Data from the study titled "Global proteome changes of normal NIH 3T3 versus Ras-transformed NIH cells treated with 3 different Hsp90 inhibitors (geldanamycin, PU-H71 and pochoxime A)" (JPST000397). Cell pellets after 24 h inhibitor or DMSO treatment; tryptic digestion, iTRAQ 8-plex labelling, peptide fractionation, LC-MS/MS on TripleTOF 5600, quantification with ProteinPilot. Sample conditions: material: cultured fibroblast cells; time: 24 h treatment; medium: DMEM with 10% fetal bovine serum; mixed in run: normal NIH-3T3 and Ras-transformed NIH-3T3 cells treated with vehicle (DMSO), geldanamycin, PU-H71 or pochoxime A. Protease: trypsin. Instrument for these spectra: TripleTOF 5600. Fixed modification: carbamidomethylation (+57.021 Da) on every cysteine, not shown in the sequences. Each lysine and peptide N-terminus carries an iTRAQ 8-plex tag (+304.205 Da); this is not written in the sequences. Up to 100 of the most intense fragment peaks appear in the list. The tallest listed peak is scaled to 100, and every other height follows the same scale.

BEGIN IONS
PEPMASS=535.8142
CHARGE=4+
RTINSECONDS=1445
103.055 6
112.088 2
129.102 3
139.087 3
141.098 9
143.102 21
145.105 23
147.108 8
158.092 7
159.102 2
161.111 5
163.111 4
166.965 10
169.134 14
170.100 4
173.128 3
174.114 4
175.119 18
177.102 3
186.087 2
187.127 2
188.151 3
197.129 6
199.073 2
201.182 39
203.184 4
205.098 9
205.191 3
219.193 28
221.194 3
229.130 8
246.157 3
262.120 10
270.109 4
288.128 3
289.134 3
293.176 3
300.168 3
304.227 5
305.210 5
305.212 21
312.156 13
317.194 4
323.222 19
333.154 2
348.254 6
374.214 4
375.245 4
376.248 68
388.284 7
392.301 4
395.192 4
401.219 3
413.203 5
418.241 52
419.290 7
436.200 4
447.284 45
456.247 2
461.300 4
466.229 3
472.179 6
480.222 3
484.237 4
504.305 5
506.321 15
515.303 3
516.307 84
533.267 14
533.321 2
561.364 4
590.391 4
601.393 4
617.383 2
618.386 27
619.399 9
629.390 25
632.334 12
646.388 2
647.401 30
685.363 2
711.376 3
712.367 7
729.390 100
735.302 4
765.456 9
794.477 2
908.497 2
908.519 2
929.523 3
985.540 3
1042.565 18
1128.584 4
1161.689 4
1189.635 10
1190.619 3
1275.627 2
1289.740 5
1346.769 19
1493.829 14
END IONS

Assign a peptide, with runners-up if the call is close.
AASIFGGAKPVDTAAR (confidence 99%)

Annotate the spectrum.
- immonium R-NH3, 112.088
- y(1)-NH3, 158.092
- y(3)^2, 159.102
- int PV-CO, 169.134
- y(1), 175.119
- int FG-CO, 177.102
- int GGA, 186.087
- int PV, 197.129
- int FG, 205.098
- y(2)-NH3, 229.130
- y(2), 246.157
- int FGG, 262.120
- y(3)-NH3, 300.168
- tag ion, 305.212
- int PVD, 312.156
- y(3), 317.194
- int FGGA, 333.154
- a(1), 348.254
- b(1), 376.248
- y(4)-NH3, 401.219
- int PVDT, 413.203
- y(4), 418.241
- a(2), 419.290
- b(2), 447.284
- int PVDTA, 484.237
- a(3), 506.321
- b(3)-H2O, 516.307
- y(5), 533.267
- int GAK, 561.364
- int AKP, 601.393
- int GGAK, 618.386
- b(4)-H2O, 629.390
- y(6), 632.334
- b(4), 647.401
- y(7)-H2O, 711.376
- y(7)-NH3, 712.367
- y(7), 729.390
- b(5), 794.477
- b(7), 908.519
- y(8), 1161.689
- y(10), 1289.740
- y(11), 1346.769
- y(12), 1493.829

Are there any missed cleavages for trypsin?
Count: 0.

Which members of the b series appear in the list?
b1, b2, b4, b5 and b7.

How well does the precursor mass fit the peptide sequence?
The computed m/z is 535.8138; the error is therefore +0.7 ppm.